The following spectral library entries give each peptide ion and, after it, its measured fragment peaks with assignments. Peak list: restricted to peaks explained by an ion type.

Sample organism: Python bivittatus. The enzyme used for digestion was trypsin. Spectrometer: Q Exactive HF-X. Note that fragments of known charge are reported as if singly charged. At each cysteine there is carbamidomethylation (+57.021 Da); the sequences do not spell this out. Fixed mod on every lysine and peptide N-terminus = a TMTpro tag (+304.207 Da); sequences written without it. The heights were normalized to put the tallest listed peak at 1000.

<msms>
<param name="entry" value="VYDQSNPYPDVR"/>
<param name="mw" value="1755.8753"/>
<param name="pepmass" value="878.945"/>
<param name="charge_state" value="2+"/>
<peak_mz>274.187 1756.883 1075.518 404.283 682.373 175.119 1011.507 1353.607 746.383 305.214 376.288 1483.703 469.241 486.267 1271.623 567.346 810.430 1190.544 1058.491 897.464 257.161 947.458 860.426 213.087 843.399 993.495 158.092 312.155 1108.560 983.512 1243.628 729.356 782.440 1057.504</peak_mz>
<height>1000 866 242 210 194 180 180 144 122 96 93 86 83 62 58 58 56 53 49 47 40 39 31 28 26 26 23 22 22 21 20 20 17 17</height>
<assignment>"y2" "precursor" "y9" "b1" "b3" "y1" "b6" "y11" "y6" "tag ion" "a1" "b10" "y4-NH3" "y4" "b8" "b2" "b4" "y10" "y9-NH3" "b5" "y2-NH3" "y8" "y7" "int PD" "y7-NH3" "b6-H2O" "y1-NH3" "int PDV" "b7" "a6" "a8" "y6-NH3" "a4" "y9-H2O"</assignment>
</msms>
ID confidence: 99%

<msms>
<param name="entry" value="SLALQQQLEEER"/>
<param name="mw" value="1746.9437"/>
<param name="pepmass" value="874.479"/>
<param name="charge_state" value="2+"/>
<peak_mz>1747.950 175.119 576.367 392.246 304.161 689.451 1243.626 1356.712 817.510 1172.590 505.330 1059.506 945.569 433.204 1073.626 305.214 931.447 1186.711 675.331 803.390 562.247 1315.754 158.092 477.335 364.251 1042.481</peak_mz>
<height>1000 90 89 74 71 66 64 52 52 51 50 44 39 39 35 28 26 21 17 17 15 14 14 14 11 10</height>
<assignment>"precursor" "y1" "b3" "b1" "y2" "b4" "y10" "y11" "b5" "y9" "b2" "y8" "b6" "y3" "b7" "tag ion" "y7" "b8" "y5" "y6" "y4" "b9" "y1-NH3" "a2" "a1" "y8-NH3"</assignment>
</msms>
ID confidence: 99%

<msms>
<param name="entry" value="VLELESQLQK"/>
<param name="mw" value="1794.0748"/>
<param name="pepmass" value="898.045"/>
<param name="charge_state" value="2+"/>
<peak_mz>1795.085 404.283 451.320 646.410 907.553 305.214 579.379 888.537 517.367 692.463 1391.807 376.288 759.494 1216.712 1103.628 1149.679 1036.596 1344.768 1085.616 975.570 1278.725 820.521 562.352 1075.630 618.415 957.557 1018.584 1260.706 243.134 803.494 561.368 860.544 731.499</peak_mz>
<height>1000 358 321 222 163 160 154 146 140 140 133 128 119 116 116 94 87 86 76 69 59 56 49 27 21 19 19 17 16 15 14 14 14</height>
<assignment>"precursor" "b1" "y1" "b3" "y5" "tag ion" "y2" "b5" "b2" "y3" "y9" "a1" "b4" "b8" "b7" "y7" "y6" "b9" "b7-H2O" "b6" "y8" "y4" "y2-NH3" "a7" "a3" "b6-H2O" "y6-H2O" "y8-H2O" "int LE" "y4-NH3" "y2-H2O" "a5" "a4"</assignment>
</msms>
ID confidence: 99%

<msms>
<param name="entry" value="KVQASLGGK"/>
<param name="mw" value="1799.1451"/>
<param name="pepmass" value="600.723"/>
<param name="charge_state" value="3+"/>
<peak_mz>565.363 1122.712 451.320 305.214 737.516 964.643 508.341 1035.679 765.479 678.447 1063.644 964.574 836.585 1292.818 1094.716 1207.800 1007.682 1235.793 552.855</peak_mz>
<height>1000 759 733 702 619 613 608 597 562 473 351 312 265 207 196 186 162 155 151</height>
<assignment>"y3" "b5" "y1" "tag ion" "b1" "b3" "y2" "b4" "y5" "y4" "y8" "y7" "b2" "b7" "a5" "a6" "a4" "b6" "b5-H2O++"</assignment>
</msms>
ID confidence: 99%